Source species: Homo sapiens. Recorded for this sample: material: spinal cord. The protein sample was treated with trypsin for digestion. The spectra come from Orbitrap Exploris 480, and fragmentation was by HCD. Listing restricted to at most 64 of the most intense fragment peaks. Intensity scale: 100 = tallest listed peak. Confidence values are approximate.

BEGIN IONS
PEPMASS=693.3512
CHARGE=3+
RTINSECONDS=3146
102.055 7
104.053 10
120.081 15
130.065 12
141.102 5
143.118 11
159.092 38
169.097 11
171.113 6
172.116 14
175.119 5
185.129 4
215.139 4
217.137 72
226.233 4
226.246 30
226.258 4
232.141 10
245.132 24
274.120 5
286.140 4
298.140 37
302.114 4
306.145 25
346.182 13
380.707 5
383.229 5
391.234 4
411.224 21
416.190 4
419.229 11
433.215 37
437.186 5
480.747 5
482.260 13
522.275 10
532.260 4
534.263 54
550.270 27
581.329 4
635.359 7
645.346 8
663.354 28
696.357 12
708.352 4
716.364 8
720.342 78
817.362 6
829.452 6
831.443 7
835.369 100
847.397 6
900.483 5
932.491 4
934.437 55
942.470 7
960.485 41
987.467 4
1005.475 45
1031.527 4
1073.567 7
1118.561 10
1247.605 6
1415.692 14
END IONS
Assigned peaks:
mz,ion
175.119,y1 +R
232.141,y2 +G
433.215,y4 +SN
534.263,y5 +T
720.342,y6 +W
835.369,y7 +D
934.437,y8 +V
1005.475,y9 +A
1118.561,y10 +I
1247.605,y11 +E
1415.692,y13 +PA
708.352,y13^2+
245.132,b2 +MI
346.182,b3 +T
550.270,b5 +GF
663.354,b6 +L
831.443,b8 +PA
960.485,b9 +E
1073.567,b10 +I
416.190,y4-NH3
817.362,y7-H2O
987.467,y9-H2O
532.260,b5-H2O
645.346,b6-H2O
942.470,b9-H2O
217.137,a2
522.275,a5
635.359,a6
932.491,a9
141.102,internal PA-CO
143.118,internal AV-CO
169.097,internal PA
171.113,internal AV
185.129,internal IA
215.139,internal IT
274.120,internal DW-CO
286.140,internal AVD
298.140,internal PAE
302.114,internal DW
306.145,internal TGF
411.224,internal LPAE
419.229,internal ITGF
482.260,internal PAEIA
581.329,internal PAEIAV
102.055,imm. E
104.053,imm. M
120.081,imm. F
159.092,imm. W
Putative peptide: MITGFLPAEIAVDWTSNGR
Estimated probability: 99%
Precursor mass error: +0.7 ppm
Matched intensity: 88%
Precursor neutral mass: 2077.032 Da
Order not shown by the fragments: M1-I2, G4-F5, P7-A8, S16-N17